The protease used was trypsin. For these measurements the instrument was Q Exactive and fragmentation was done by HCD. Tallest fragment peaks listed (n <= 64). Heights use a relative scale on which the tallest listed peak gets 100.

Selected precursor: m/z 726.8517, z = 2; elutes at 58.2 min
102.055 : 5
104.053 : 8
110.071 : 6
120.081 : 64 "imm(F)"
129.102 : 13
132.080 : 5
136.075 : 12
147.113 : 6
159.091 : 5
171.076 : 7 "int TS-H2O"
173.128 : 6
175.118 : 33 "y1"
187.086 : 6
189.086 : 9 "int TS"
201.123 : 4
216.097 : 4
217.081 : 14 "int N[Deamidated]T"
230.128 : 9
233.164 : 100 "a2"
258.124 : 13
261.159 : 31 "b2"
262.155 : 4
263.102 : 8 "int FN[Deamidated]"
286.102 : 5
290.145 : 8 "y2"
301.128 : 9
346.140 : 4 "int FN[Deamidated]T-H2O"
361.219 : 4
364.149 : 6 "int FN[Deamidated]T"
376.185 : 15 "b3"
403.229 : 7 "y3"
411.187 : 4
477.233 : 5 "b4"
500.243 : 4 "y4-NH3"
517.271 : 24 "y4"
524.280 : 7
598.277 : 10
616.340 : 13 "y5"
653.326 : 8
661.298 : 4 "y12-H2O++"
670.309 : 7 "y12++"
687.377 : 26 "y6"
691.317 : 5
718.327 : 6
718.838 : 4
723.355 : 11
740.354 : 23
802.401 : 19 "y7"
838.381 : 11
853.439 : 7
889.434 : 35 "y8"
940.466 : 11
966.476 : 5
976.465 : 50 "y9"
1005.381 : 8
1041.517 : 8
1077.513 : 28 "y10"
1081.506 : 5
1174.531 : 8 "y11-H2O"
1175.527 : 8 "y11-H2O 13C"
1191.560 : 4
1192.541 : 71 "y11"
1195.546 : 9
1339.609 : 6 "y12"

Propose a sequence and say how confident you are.
LFN[Deamidated]TSSDAVNLDR
Estimated probability: 99%
Lower-ranked matches: none in contention

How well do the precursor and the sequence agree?
The expected m/z is 726.8519, making the error -0.3 ppm.

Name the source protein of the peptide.
Ubiquitin carboxyl-terminal hydrolase 46 (USP46, P62068), residues 282 to 294.

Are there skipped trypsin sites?
None present.